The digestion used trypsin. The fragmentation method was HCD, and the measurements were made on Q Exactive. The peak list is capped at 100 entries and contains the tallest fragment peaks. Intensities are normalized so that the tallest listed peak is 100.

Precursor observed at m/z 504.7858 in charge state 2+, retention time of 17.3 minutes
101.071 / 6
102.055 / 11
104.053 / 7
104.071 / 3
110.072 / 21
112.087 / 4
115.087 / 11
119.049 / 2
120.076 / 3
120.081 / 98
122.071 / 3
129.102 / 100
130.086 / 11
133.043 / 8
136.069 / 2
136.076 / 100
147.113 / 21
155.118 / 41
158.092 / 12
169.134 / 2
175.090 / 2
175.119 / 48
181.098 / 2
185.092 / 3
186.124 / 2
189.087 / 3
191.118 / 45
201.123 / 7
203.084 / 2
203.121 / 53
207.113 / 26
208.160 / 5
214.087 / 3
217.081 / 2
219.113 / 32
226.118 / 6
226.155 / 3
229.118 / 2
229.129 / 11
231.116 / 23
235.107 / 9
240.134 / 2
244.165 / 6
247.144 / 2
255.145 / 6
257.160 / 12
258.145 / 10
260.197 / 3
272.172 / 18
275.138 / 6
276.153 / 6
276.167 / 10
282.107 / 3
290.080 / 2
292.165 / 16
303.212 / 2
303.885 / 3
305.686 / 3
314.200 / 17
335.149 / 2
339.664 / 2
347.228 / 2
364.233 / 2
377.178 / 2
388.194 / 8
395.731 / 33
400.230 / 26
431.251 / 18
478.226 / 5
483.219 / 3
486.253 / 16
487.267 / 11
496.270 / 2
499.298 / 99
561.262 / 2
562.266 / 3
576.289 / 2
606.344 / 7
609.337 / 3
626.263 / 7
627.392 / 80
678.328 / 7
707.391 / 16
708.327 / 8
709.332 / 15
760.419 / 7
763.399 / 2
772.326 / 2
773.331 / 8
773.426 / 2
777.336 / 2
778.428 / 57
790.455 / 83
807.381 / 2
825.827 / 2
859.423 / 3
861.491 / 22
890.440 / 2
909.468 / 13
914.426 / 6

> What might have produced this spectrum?
- FAYKVQPR, almost certain, 99%

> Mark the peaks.
immonium Q 101.071, immonium R-NH3 112.087, immonium F 120.081, immonium Y 136.076, y1-NH3 158.092, y1 175.119, a2 191.118, internal AY-CO 207.113, b2 219.113, internal QP 226.118, internal AY 235.107, y2-NH3 255.145, y2 272.172, internal YK 292.165, y5-NH3++ 305.686, y5++ 314.200, y6++ 395.731, y3 400.230, y7++ 431.251, p-NH3++ 496.270, y4 499.298, b5 609.337, y5 627.392, y6-NH3 773.426, y6 790.455, y7 861.491
Probably co-isolated: VMATTSASLK (2+, m/z 504.77): y1 147.113, b2 231.116, y2 260.197, y3 347.228, y6 606.344, y7 707.391, y8 778.428, y9 909.468